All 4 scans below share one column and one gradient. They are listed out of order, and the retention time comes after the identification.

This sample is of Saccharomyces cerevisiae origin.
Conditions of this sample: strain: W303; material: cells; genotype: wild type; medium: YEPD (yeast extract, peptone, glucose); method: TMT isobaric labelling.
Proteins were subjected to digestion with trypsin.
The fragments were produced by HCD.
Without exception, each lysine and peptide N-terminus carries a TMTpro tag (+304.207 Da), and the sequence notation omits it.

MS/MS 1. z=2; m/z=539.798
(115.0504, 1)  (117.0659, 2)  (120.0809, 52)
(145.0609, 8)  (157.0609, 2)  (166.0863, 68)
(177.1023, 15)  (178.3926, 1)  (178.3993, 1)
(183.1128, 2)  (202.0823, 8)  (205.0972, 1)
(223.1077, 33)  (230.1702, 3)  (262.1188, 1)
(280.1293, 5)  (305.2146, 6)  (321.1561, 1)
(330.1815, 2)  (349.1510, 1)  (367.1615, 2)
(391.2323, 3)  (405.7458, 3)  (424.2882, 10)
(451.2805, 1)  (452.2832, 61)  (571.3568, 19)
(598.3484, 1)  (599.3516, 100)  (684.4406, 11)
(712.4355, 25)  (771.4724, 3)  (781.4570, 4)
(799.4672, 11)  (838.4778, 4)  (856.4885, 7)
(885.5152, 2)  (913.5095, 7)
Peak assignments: 115.0504 int(GG), 117.0659 int(SG-CO), 120.0809 imm(F), 145.0609 int(SG), 166.0863 y1, 202.0823 int(SGG), 205.0972 y2-H2O, 223.1077 y2, 262.1188 y3-H2O, 280.1293 y3, 305.2146 cleaved tag, 349.1510 y4-H2O, 367.1615 y4, 424.2882 a1, 452.2832 b1, 571.3568 a2, 599.3516 b2, 684.4406 a3, 712.4355 b3, 771.4724 a4, 781.4570 b4-H2O, 799.4672 b4, 838.4778 b5-H2O, 856.4885 b5, 885.5152 a6, 913.5095 b6
First choice: FFISGGF (prob. 0.99)
Retention time: 66.7 min

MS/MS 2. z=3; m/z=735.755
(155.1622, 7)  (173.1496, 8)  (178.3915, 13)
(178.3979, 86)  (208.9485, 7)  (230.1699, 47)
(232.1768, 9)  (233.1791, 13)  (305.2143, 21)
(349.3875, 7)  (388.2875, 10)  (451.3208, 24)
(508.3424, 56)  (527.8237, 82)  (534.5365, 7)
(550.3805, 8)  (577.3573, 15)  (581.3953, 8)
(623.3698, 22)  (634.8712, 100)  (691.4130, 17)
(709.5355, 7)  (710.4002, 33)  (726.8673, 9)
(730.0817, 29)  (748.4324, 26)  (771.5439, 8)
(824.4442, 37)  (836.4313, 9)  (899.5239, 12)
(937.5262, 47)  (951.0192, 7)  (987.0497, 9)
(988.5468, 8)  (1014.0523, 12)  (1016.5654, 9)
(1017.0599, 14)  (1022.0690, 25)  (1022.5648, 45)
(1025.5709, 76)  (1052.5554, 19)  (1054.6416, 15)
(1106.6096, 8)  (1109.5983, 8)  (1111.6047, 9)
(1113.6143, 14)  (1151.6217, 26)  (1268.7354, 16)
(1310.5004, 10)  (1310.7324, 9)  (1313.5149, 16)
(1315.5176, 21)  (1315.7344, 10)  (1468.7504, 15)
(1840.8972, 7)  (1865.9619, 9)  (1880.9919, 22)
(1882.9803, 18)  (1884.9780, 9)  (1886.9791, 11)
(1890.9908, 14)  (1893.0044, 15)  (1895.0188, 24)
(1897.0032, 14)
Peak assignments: 305.2143 cleaved tag, 451.3208 y1, 508.3424 y2, 527.8237 b4++, 577.3573 b5++, 623.3698 y3, 634.8712 b6++, 691.4130 b7++, 710.4002 y4, 730.0817 precursor-NH3+++, 748.4324 b8++, 824.4442 y5, 937.5262 y6, 1052.5554 y7, 1054.6416 b4, 1151.6217 y8, 1268.7354 b6, 1468.7504 y11
First choice: KTTDVDLNSDGK (prob. 0.99)
Retention time: 14.4 min

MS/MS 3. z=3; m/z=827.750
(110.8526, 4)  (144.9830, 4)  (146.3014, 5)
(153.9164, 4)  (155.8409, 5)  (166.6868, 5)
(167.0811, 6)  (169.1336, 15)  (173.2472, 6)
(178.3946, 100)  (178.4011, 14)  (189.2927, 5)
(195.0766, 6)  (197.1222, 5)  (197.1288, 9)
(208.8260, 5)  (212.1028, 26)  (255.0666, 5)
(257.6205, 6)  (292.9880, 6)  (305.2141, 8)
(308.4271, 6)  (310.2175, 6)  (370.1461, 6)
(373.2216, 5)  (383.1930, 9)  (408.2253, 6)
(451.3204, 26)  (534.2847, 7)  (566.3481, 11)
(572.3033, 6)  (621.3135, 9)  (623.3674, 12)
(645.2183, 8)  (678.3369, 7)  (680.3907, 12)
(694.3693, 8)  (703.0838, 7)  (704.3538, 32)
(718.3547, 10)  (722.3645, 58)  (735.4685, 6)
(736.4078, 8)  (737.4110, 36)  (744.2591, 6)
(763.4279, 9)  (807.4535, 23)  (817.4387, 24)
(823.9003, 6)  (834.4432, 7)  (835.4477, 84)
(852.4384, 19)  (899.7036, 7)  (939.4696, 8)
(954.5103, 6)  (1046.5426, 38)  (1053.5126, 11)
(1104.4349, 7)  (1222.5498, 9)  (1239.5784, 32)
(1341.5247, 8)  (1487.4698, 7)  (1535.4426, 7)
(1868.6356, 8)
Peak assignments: 169.1336 int(PV-CO), 197.1288 int(PV), 212.1028 int(PN), 305.2141 cleaved tag, 383.1930 int(PVGE), 408.2253 int(PNPV), 451.3204 y1, 534.2847 b2, 566.3481 y2, 621.3135 b3, 623.3674 y3, 680.3907 y4, 694.3693 a4, 704.3538 b4-H2O, 718.3547 y12++, 722.3645 b4, 737.4110 y5, 807.4535 a5, 817.4387 b5-H2O, 823.9003 y14++, 835.4477 b5, 852.4384 y6, 939.4696 y7, 1046.5426 b7, 1053.5126 y8, 1222.5498 y10-NH3, 1239.5784 y10
First choice: DNSTIPNPVGENSN[Deamidated]GGGDK (prob. 0.99)
Retention time: 18.3 min

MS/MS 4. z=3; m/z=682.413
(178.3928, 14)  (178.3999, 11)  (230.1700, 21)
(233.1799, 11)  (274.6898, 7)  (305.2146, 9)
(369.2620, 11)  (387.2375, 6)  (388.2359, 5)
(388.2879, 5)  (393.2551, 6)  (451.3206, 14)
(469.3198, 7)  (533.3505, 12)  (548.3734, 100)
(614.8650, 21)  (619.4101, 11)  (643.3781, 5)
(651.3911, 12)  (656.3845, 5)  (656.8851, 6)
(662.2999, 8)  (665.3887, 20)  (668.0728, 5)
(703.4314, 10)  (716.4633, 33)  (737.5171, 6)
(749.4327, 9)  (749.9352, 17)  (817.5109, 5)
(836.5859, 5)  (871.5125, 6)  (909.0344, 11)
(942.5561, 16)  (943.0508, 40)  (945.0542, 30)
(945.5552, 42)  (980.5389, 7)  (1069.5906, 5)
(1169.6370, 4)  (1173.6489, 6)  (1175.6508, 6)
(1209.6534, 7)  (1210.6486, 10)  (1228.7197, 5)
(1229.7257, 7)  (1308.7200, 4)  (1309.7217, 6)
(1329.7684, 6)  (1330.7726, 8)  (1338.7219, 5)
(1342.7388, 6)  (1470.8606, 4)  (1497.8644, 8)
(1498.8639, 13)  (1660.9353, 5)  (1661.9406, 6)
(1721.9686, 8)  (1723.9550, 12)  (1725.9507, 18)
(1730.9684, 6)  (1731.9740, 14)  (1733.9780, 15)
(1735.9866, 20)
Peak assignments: 274.6898 y2++, 305.2146 cleaved tag, 369.2620 b1++, 451.3206 y1, 469.3198 b3++, 533.3505 b4++, 548.3734 y2, 614.8650 b5++, 619.4101 y3, 656.3845 b6-H2O++, 656.8851 b6-H2O++ 13C, 665.3887 b6++, 716.4633 y4, 737.5171 b1, 749.4327 b8++, 817.5109 y5, 836.5859 b2, 980.5389 y6, 1209.6534 y8, 1210.6486 y8 13C, 1228.7197 b5, 1229.7257 b5 13C, 1308.7200 y9, 1309.7217 y9 13C, 1329.7684 b6, 1330.7726 b6 13C, 1497.8644 b8, 1498.8639 b8 13C
First choice: KVTQM[Dioxidation]TPAPK (prob. 0.90)
Retention time: 12.0 min